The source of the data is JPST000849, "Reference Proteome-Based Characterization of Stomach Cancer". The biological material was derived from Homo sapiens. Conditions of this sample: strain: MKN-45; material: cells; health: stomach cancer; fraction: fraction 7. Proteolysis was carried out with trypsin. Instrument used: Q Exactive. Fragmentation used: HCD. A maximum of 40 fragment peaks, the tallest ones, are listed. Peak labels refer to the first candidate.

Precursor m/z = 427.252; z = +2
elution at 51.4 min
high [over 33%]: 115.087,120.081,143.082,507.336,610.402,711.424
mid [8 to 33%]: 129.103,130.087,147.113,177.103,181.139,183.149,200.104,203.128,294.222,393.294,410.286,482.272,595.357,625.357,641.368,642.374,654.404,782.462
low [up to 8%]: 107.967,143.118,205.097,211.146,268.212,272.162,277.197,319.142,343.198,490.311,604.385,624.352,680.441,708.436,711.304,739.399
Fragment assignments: 181.139 is y1, 294.222 is y2, 393.294 is y3, 507.336 is y4, 654.404 is y5, 711.424 is y6, 782.462 is y7, 143.082 is b2, 200.104 is b3, 277.197 is y2-NH3, 490.311 is y4-NH3, 115.087 is a2, 177.103 is internal-GF-CO, 205.097 is internal-GF, 319.142 is internal-GFN, 120.081 is immonium F
Candidate sequences:
* AAGFNVLR[Label:13C(6)], probability 99%
PTMs: a heavy SILAC label on R8; Elemental formula: C32[13C]6H62N12O10; Share of listed intensity explained: 59%; Protein match: Heat shock 70 kDa protein 14 (HSPA14, Q0VDF9); Residues: 161-168; Species: Homo sapiens; Residues the ladder does not order: none